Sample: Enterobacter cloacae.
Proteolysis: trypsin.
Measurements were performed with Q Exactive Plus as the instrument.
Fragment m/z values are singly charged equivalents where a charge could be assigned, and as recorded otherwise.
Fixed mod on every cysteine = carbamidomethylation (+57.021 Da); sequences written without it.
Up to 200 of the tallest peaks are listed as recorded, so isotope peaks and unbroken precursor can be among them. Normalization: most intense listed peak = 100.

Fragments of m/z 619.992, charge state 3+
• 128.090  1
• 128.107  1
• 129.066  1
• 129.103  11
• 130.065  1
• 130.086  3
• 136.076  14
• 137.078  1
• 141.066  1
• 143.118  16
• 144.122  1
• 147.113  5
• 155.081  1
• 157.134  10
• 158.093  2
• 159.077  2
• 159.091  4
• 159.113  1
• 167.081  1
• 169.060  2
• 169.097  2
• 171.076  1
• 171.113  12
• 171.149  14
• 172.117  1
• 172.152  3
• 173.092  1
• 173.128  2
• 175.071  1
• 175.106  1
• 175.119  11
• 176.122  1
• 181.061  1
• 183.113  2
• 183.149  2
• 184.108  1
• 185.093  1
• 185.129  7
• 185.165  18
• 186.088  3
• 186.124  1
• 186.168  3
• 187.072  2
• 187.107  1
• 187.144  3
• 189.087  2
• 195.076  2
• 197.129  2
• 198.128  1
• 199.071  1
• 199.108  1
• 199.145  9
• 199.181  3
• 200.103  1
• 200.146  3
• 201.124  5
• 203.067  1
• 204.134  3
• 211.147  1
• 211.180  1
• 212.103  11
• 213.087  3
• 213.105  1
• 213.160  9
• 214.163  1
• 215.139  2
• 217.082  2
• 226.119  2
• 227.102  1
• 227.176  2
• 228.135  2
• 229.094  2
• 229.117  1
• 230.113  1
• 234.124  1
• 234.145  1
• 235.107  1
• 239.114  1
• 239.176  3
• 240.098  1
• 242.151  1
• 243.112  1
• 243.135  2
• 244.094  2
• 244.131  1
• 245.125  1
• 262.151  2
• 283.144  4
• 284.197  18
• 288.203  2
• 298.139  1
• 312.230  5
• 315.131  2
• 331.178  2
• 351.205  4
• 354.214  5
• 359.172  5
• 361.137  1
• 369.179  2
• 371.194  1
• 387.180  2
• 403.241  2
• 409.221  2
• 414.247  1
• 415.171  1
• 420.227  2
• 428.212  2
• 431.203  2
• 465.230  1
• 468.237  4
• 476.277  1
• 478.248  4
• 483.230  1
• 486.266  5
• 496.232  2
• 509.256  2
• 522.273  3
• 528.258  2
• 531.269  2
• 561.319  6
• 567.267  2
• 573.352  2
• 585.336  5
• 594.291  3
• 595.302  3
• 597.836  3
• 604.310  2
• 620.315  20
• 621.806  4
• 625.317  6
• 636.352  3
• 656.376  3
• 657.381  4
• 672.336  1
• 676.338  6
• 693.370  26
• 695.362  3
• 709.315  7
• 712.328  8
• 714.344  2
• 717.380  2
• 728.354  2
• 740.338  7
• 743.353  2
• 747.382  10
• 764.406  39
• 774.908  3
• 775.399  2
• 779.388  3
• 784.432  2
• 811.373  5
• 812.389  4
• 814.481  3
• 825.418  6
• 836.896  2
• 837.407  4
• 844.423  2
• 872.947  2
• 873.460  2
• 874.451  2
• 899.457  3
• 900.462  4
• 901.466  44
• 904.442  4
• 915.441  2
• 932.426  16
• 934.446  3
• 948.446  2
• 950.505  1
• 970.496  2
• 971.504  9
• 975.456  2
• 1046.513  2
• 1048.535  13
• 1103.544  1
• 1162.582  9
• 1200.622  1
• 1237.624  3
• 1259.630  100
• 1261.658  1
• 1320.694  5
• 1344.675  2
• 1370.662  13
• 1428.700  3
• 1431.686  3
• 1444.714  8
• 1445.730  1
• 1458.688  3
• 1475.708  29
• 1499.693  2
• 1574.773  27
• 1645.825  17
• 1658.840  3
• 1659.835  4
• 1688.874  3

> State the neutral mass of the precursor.
Take the m/z, subtract 1.00728, multiply what remains by 3, and you get 1856.954 Da.

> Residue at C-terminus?
Arginine, written R.

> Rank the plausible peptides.
GLIVSEPNFHAGGGIFSR 99%

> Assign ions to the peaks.
129.066 is internal AG | 143.118 is a2 | 144.122 is a2 isotope | 158.093 is y1-NH3 | 159.113 is internal VS-CO | 169.097 is internal VS-H2O | 171.113 is b2 | 172.117 is b2 isotope | 175.119 is y1 | 176.122 is y1 isotope | 184.108 is internal PN-CO | 185.165 is internal IV-CO | 186.088 is internal AGG | 186.168 is internal IV-CO isotope | 187.107 is internal VS | 189.087 is internal SE-CO | 199.071 is internal SE-H2O | 199.108 is internal EP-CO | 199.181 is internal LI-CO | 212.103 is internal PN | 213.105 is internal PN isotope | 213.160 is internal IV | 214.163 is internal IV isotope | 217.082 is internal SE | 227.102 is internal EP | 227.176 is internal LI | 228.135 is internal GGI | 235.107 is internal FS | 243.112 is internal AGGG | 245.125 is y2-NH3 | 262.151 is y2 | 284.197 is b3 | 359.172 is internal PNF | 409.221 is y3 | 496.232 is internal PNFH | 561.319 is y5-H2O | 567.267 is internal PNFHA | 621.806 is y12-NH3++ | 636.352 is y6 | 676.338 is y7-NH3 | 693.370 is y7 | 747.382 is y8-NH3 | 764.406 is y8 | 901.466 is y9 | 1048.535 is y10 | 1162.582 is y11 | 1259.630 is y12 | 1370.662 is y13-H2O | 1458.688 is y14-NH3 | 1475.708 is y14 | 1574.773 is y15

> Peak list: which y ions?
y1, y2, y3, y6, y7, y8, y9, y10, y11, y12, y14 and y15.

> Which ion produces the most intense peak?
The annotation at m/z 1259.630 is y12, which stands for the last 12 residues (PNFHAGGGIFSR), charge 1+.

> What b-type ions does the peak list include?
b2 and b3.

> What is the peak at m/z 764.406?
The identity of the m/z 764.406 peak is y8: the last 8 residues (AGGGIFSR), charge 1+.